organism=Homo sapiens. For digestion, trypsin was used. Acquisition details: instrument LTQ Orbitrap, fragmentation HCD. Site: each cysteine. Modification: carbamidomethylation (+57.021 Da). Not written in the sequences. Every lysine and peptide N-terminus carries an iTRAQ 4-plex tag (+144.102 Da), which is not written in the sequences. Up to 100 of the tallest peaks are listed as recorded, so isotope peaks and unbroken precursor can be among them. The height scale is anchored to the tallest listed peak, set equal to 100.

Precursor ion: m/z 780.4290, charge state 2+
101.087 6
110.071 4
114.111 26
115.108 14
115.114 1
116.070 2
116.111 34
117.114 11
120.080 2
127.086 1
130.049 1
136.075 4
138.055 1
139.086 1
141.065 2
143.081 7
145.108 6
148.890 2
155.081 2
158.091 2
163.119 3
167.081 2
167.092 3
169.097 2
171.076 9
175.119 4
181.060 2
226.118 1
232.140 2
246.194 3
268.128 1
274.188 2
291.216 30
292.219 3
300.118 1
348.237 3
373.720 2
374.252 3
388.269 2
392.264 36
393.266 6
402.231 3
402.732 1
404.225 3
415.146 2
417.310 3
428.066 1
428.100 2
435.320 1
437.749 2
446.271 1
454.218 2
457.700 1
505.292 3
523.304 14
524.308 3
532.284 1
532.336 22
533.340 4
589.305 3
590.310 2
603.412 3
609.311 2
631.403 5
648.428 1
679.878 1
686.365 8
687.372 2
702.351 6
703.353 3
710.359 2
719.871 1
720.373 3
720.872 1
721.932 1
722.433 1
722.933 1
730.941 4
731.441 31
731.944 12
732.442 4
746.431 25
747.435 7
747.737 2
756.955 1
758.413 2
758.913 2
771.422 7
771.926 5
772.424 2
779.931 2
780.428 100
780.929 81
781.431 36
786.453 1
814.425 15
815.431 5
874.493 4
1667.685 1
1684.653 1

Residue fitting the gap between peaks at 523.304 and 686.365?
Peak-to-peak difference 163.061; matches tyrosine (Y), residue mass 163.063.

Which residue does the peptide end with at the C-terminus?
K, that is, lysine.

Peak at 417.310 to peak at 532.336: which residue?
The gap comes to 115.026. The residue that fits is aspartate (D), residue mass 115.027.

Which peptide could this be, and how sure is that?
KDVDGAYMTK - firm

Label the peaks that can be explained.
* 114.111 = reporter ion
* 115.108 = reporter ion
* 115.114 = reporter ion
* 116.111 = reporter ion
* 117.114 = reporter ion
* 136.075 = imm Y
* 274.188 = y1-NH3
* 291.216 = y1
* 292.219 = y1 isotope
* 374.252 = y2-H2O
* 392.264 = y2
* 393.266 = y2 isotope
* 402.231 = b5++
* 402.732 = b5++ isotope
* 417.310 = b1
* 437.749 = b6++
* 505.292 = y3-H2O
* 523.304 = y3
* 524.308 = y3 isotope
* 532.336 = b2
* 533.340 = b2 isotope
* 603.412 = a3
* 631.403 = b3
* 686.365 = y4
* 687.372 = y4 isotope
* 746.431 = b4
* 747.435 = b4 isotope
* 771.422 = precursor-H2O++
* 771.926 = precursor-H2O++ isotope
* 772.424 = precursor-H2O++ 2nd isotope
* 780.428 = precursor++
* 780.929 = precursor++ isotope
* 781.431 = precursor++ 2nd isotope
* 814.425 = y6
* 815.431 = y6 isotope
* 874.493 = b6